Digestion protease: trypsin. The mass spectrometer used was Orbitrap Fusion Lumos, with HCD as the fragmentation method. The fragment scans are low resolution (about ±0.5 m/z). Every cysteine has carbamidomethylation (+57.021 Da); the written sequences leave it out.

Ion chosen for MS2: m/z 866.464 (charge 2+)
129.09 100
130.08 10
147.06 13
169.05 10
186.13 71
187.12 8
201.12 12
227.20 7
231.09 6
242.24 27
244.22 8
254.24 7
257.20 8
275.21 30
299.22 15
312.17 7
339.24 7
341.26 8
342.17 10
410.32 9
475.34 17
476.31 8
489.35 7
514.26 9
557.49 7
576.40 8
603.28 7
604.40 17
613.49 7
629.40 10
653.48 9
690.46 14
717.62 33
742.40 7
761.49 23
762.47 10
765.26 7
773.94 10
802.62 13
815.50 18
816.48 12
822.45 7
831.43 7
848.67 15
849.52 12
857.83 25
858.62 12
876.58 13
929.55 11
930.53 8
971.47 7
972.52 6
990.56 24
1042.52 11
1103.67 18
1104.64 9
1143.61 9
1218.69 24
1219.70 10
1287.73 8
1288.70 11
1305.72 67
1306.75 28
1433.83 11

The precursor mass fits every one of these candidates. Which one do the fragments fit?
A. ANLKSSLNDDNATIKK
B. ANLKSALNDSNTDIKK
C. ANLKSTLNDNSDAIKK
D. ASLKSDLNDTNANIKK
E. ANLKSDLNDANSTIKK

Choice E (ANLKSDLNDANSTIKK). In terms of matched b and y ions, the counts are 13 for A, 13 for B, 12 for C, 3 for D and 23 for E.

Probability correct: 0.99
Marked peaks: {"y1": 147.06, "y2": 275.21, "y4": 489.35, "y5": 576.40, "y6": 690.46, "y7": 761.49, "y8": 876.58, "y9": 990.56, "y10": 1103.67, "y11": 1218.69, "y12": 1305.72, "y12++": 653.48, "y13": 1433.83, "y13++": 717.62, "y14++": 773.94, "b2": 186.13, "b3": 299.22, "b5": 514.26, "b6": 629.40, "b7": 742.40, "b9": 971.47, "b10": 1042.52, "y1-H2O": 129.09, "y2-H2O": 257.20, "y12-H2O": 1287.73, "y12-NH3": 1288.70, "b2-NH3": 169.05, "b4-NH3": 410.32, "precursor-H2O++": 857.83, "y7 isotope": 762.47, "y10 isotope": 1104.64, "y11 isotope": 1219.70, "y12 isotope": 1306.75}